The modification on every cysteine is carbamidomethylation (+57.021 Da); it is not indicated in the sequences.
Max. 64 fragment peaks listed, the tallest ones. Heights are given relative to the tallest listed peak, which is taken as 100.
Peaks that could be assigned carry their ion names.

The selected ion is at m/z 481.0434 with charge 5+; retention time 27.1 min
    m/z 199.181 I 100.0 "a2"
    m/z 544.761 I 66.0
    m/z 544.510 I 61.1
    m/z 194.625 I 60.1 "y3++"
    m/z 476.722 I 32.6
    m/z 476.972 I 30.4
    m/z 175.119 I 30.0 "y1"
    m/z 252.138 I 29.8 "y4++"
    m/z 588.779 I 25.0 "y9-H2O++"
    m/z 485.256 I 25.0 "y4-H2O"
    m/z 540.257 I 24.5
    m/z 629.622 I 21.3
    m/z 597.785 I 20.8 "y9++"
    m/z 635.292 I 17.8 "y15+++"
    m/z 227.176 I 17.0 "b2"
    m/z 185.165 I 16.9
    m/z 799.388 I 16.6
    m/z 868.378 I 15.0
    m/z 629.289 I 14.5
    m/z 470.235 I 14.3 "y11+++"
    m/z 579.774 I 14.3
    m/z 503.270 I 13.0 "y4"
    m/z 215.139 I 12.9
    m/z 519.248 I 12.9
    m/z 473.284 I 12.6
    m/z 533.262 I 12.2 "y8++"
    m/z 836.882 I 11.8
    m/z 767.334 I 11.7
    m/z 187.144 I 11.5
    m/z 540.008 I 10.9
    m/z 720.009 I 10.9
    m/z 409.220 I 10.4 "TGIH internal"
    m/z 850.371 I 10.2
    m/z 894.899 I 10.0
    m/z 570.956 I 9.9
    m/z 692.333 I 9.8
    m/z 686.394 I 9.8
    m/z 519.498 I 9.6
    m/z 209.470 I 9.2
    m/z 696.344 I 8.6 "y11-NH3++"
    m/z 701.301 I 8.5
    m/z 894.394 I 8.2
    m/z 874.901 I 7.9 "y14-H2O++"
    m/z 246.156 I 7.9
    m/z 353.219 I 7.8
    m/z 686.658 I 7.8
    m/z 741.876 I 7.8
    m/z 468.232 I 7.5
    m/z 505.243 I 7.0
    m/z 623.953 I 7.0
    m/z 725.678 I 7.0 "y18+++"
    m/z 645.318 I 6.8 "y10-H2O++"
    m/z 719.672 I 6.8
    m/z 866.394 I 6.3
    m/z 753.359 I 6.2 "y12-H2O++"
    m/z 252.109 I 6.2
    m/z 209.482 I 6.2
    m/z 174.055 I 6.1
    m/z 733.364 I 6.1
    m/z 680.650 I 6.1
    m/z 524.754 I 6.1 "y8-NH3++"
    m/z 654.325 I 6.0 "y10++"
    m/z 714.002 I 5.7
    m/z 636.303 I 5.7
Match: LITGIHNEDTIEQYRDN[Deamidated]GRR, probable, 90%
Modified residues: deamidation on N17 | Chemical formula: C100H161N33O36 | Calculated mass: 2400.1782 Da | Matched intensity: 41% | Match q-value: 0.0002 | Species: Cupriavidus necator | Observed mass: 2400.181 Da

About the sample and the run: Sample species: Cupriavidus necator H16. The peptides result from digestion with trypsin. The peptide ions were fragmented by HCD; the mass spectrometer was Q Exactive HF.